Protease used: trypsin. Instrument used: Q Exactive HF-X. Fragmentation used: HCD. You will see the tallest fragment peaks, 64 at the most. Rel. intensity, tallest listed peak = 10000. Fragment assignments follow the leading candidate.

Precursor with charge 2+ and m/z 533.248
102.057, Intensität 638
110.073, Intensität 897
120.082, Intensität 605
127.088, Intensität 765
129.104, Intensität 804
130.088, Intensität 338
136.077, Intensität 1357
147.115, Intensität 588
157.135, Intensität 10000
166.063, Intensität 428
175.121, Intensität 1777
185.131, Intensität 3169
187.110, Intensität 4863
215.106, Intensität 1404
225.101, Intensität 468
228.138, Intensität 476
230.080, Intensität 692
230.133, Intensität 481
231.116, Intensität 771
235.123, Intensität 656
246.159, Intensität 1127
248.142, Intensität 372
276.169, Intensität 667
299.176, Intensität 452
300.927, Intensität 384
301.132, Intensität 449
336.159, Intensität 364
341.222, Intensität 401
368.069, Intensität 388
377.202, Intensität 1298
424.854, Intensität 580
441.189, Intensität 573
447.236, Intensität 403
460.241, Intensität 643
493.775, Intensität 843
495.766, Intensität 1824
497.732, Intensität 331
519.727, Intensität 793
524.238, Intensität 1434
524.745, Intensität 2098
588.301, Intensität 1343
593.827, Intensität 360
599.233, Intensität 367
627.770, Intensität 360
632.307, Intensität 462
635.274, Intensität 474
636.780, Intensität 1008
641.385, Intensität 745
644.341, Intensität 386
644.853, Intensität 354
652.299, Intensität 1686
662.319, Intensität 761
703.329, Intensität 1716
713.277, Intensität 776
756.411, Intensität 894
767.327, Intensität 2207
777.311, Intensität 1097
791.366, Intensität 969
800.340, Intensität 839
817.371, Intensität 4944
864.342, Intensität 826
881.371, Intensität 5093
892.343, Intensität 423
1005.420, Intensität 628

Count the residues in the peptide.
A total of 9 residues.

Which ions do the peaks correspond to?
175.121: y1, 246.159: y2, 377.202: y3, 524.238: y4, 652.299: y5, 767.327: y6, 881.371: y7, 441.189: y7(2+), 497.732: y8(2+), 185.131: b2, 299.176: b3, 460.241: y4-CH4SO, 588.301: y5-CH4SO, 635.274: y5-NH3, 703.329: y6-CH4SO, 817.371: y7-CH4SO, 864.342: y7-NH3, 157.135: a2, 228.138: LN internal, 230.080: ND internal

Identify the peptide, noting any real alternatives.
ALNDQM[+15.9949]MAR
Match probability: 0.85

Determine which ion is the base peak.
m/z 157.135, ion a2, the first 2 residues (AL), charge 1+, minus CO.

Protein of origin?
Lysine--tRNA ligase (lysS, A0AB35G1K0, Leuconostoc gelidum), residues 6 to 14 (other genes whose proteins hold it: 1).